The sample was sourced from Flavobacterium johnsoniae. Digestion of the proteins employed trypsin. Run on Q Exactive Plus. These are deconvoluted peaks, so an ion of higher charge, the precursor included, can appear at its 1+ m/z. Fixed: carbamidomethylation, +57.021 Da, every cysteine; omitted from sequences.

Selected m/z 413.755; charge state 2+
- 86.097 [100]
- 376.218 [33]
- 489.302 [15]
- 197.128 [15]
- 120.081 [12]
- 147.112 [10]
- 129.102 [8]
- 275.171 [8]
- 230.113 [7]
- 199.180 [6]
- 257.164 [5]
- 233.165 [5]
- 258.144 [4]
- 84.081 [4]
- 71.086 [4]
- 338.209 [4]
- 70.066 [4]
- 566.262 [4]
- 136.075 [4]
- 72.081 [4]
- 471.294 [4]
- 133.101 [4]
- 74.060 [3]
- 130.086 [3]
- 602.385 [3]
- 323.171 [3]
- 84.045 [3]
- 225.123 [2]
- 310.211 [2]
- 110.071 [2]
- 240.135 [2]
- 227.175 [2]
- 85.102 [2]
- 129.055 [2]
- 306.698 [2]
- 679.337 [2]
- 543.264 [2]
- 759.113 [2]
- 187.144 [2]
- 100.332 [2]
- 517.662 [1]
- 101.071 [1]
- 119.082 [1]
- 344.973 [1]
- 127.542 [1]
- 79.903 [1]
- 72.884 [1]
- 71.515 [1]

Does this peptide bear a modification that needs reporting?
Yes; cyclisation to pyroglutamate on the N-terminus.

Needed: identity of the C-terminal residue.
Lysine [K].

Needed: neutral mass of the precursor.
That works out to 825.495 Da: (m/z − 1.00728) × 2.

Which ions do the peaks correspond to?
147.112 -> y1 | 275.171 -> y2 | 376.218 -> y3 | 489.302 -> y4 | 602.385 -> y5 | 225.123 -> b2 | 338.209 -> b3 | 129.102 -> y1-H2O | 130.086 -> y1-NH3 | 258.144 -> y2-NH3 | 471.294 -> y4-H2O | 84.045 -> a1 | 197.128 -> a2 | 310.211 -> a3 | 199.180 -> LL-CO internal | 227.175 -> LL internal | 230.113 -> TQ internal | 74.060 -> Imm-T | 84.081 -> Imm-K-NH3 | 86.097 -> Imm-L/I | 101.071 -> Imm-Q

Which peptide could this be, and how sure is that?
[Gln->pyro-Glu]-QLLLTQK [firm, 99%]

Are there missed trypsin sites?
None were missed.

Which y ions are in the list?
y1, y2, y3, y4 and y5.

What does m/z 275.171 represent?
The peak at m/z 275.171 is assigned to y2, which represents the last 2 residues (QK), charge 1+.

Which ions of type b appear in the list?
b2 and b3.